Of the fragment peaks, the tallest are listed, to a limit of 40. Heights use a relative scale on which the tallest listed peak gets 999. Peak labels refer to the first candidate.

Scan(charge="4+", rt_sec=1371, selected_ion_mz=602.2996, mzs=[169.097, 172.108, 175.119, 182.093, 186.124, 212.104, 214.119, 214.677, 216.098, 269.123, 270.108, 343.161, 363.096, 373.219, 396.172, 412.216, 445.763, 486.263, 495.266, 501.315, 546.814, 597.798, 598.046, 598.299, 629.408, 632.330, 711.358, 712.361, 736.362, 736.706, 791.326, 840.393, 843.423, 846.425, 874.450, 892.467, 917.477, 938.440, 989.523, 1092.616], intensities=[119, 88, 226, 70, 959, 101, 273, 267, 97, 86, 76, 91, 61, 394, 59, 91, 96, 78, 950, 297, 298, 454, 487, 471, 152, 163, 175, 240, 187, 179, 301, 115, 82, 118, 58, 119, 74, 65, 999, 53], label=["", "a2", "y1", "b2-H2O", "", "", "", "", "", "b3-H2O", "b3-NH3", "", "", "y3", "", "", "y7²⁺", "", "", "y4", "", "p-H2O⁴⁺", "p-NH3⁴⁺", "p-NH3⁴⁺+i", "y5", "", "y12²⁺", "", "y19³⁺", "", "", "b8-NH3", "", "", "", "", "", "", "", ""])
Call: QASQTRGQQSAEEDNFKKPTR
Confidence: 90%
Mods: none
Formula: C98H160N34O37
Monoisotopic mass: 2405.1684 Da
Mass error: +0.4 ppm
Share of listed intensity explained: 36%
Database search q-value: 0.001
Neutral mass: 2405.169 Da
Order not shown by the fragments: Q1-A2, S3-Q9, S10-D14, N15-F16, P19-T20

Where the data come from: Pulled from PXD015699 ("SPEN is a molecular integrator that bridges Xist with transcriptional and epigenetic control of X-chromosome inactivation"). The biological source of the sample is Mus musculus. Proteolysis was carried out with trypsin. The spectra come from Q Exactive HF-X, and fragmentation was by HCD.